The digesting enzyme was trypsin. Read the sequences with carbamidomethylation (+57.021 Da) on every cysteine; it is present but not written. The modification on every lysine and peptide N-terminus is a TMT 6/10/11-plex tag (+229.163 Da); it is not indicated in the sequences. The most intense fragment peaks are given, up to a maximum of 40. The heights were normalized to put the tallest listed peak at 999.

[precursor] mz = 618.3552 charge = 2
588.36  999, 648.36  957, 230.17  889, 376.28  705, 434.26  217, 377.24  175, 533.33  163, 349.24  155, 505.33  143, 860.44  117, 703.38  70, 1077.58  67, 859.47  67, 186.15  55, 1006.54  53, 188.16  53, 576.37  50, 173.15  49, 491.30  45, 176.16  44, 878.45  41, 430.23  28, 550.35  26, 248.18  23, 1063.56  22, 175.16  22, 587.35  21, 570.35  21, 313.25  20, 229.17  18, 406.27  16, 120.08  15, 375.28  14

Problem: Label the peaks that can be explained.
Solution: 588.36 = y_3; 648.36 = b_4; 230.17 = cleaved tag; 376.28 = y_1; 434.26 = b_2; 377.24 = b_1; 533.33 = b_3; 349.24 = a_1; 505.33 = a_3; 860.44 = b_6; 703.38 = y_4; 859.47 = y_6; 491.30 = y_2; 570.35 = y_3-H2O; 406.27 = a_2; 120.08 = immonium F

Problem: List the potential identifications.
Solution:
* FGVDPDK	99%

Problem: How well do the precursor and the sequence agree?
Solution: The calculated m/z comes out at 618.3554, for an error of -0.4 ppm.